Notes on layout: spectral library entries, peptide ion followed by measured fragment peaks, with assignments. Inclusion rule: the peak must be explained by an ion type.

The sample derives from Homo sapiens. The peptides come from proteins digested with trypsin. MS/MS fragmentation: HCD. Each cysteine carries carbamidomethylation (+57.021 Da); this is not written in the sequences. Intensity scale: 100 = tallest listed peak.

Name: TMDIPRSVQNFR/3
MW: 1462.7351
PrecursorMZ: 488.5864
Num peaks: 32
112.088 2 immonium R-NH3
120.081 9 immonium F
158.091 3 y1-NH3
175.119 13 y1
201.123 18 int(DI-CO)
205.101 39 a2
229.118 2 int(DI)
233.095 9 b2
247.075 5 int(MD)
254.161 3 int(PR)
305.161 2 y2-NH3
322.187 4 y2
348.122 9 b3
419.206 2 y3-NH3
436.233 3 y3
445.236 4 y7-NH3^2
453.749 3 y7^2
493.763 22 y8-NH3^2
502.276 50 y8^2
549.812 3 y9-H2O^2
550.307 9 y9-NH3^2
558.818 100 y9^2
564.288 5 y4
568.322 3 int(PRSVQ)
607.326 3 y10-H2O^2
607.820 8 y10-NH3^2
616.331 75 y10^2
663.360 5 y5
681.852 16 y11^2
750.389 17 y6
889.470 4 y7-NH3
986.516 14 y8-NH3
Reliability: near certain

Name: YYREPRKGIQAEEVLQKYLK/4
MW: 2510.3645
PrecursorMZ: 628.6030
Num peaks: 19
129.103 86 y1-H2O
130.087 50 y1-NH3
136.077 48 immonium Y
147.114 53 y1
260.199 19 y2
299.141 21 a2
423.262 43 y3
483.241 36 b3
533.312 32 int(LQKY)
551.358 11 y4
584.289 44 a4
612.284 100 b4
662.394 41 y5-NH3
679.417 45 y5
792.505 67 y6
810.921 28 b13^2
811.419 32 b13^2 13C
891.571 23 y7
1020.617 11 y8
Reliability: near certain